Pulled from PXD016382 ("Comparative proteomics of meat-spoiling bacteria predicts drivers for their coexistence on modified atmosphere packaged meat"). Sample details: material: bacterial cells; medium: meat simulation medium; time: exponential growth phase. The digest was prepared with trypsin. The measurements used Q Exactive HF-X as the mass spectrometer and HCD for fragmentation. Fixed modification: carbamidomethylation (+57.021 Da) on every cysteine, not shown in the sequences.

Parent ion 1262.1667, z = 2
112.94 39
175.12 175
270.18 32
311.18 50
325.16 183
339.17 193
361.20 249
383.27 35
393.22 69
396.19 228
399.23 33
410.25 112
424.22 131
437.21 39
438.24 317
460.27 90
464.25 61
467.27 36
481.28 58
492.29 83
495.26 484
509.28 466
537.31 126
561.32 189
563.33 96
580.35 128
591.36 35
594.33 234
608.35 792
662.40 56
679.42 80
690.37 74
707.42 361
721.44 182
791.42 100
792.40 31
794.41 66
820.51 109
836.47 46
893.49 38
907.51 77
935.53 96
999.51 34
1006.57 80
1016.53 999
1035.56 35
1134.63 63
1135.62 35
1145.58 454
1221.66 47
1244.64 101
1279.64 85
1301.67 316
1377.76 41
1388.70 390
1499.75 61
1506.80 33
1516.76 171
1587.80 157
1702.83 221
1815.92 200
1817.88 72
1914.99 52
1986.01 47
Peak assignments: nothing assigned
Candidate sequences: no reliable match
Precursor neutral mass: 2522.319 Da